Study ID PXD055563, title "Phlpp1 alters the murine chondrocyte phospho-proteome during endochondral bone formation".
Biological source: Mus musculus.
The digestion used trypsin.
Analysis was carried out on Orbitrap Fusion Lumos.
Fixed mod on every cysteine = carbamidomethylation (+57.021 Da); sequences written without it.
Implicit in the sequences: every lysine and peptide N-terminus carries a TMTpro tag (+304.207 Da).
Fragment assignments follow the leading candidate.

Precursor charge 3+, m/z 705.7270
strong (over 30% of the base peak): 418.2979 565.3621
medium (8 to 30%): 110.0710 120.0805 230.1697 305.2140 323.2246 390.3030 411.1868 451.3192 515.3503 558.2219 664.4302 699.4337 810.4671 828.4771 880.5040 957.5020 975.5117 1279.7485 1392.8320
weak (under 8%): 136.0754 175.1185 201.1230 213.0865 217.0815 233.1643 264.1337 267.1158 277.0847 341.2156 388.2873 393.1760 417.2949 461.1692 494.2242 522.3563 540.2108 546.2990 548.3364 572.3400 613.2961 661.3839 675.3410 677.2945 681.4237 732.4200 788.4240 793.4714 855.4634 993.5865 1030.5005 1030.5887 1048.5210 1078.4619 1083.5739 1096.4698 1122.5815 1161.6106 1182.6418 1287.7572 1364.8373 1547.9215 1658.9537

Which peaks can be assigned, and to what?
120.0805 = F immonium, 201.1230 = internal LS, 217.0815 = internal SE, 277.0847 = internal EM(ox), 305.2140 = whole tag, 390.3030 = a1, 411.1868 = internal PPSE, 418.2979 = b1, 451.3192 = y1, 461.1692 = internal PSEM(ox), 515.3503 = b2, 548.3364 = y2-NH3, 558.2219 = internal PPSEM(ox), 565.3621 = y2, 664.4302 = y3, 681.4237 = b4-H2O, 699.4337 = b4, 793.4714 = y4, 810.4671 = b5-H2O, 828.4771 = b5, 880.5040 = y5, 957.5020 = b6-H2O, 975.5117 = b6, 993.5865 = y6, 1122.5815 = b7

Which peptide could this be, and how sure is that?
* IPPSEM(ox)FLSEVNK 0.99

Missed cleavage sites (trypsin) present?
Zero.

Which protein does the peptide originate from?
Cysteine--tRNA ligase, cytoplasmic (Cars1, Q9ER72), residues 768 to 780.

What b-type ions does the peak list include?
b1, b2, b4, b5, b6 and b7.

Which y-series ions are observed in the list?
y1, y2, y3, y4, y5 and y6.